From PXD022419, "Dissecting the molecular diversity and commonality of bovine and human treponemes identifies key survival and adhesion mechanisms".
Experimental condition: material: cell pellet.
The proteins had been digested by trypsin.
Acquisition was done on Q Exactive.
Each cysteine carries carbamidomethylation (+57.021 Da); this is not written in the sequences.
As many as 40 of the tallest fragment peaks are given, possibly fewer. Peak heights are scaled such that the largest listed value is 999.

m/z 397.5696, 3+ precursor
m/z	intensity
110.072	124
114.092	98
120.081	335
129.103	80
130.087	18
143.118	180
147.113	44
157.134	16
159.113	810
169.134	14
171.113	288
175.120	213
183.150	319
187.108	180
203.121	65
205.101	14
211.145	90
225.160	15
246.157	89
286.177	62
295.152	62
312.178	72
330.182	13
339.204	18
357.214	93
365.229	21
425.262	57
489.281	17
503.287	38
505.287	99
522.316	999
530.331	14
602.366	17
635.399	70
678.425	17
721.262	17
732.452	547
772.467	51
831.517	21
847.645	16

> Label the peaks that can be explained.
  120.081 immonium F
  175.120 y1
  205.101 b2
  246.157 y2
  357.214 internal LKD
  489.281 y4
  522.316 y10++
  602.366 y5
  772.467 y7

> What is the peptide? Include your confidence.
FGTLGILKDAR
Reliability: 99%

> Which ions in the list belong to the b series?
b2.